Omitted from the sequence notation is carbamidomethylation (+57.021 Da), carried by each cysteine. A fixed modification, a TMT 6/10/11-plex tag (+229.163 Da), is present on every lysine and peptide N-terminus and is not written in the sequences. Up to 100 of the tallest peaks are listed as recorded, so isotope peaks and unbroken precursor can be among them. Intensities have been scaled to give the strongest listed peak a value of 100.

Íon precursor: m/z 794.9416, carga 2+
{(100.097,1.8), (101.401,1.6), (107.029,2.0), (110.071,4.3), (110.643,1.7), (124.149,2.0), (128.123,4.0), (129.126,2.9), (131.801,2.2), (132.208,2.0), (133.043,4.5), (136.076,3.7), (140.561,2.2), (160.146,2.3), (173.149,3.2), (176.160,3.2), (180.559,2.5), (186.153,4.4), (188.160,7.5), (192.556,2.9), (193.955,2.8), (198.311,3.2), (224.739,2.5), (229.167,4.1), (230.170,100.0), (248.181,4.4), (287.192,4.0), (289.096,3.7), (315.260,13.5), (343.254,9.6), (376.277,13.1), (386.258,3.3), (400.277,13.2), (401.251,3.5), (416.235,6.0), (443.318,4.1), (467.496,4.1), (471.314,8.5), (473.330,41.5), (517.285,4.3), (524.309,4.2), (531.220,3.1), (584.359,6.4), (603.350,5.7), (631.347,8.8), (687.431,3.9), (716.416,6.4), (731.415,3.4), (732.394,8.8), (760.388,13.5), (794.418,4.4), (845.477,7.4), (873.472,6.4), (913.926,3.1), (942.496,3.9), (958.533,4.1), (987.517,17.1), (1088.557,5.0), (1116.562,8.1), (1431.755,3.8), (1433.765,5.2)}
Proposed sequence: IGACELNEPK (0.99)
PTMs: only the fixed ones
Molecular formula: C63[13C]8H119N15[15N]2O21S
Explained intensity: 70%
Cleavages seen: 9 of 9
Protein's organism: Homo sapiens
Measured neutral mass: 1587.869 Da
Stretches of unproven order: none
Ions assigned:
128.123 tag reporter
129.126 tag reporter
133.043 imm(C(cam))
230.170 tag ion
289.096 int(GAC)
315.260 a1
343.254 b1
376.277 y1
400.277 b2
443.318 a3
471.314 b3
473.330 y2
584.359 y3-18
603.350 a4
631.347 b4
716.416 y4
732.394 a5
760.388 b5
845.477 a6
873.472 b6
987.517 b7
1088.557 a8
1116.562 b8

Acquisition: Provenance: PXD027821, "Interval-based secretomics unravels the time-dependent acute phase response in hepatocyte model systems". The sample is from Homo sapiens. The sample: material: secretome (cell culture supernatant). The enzyme used for digestion was trypsin. The data come from Q Exactive.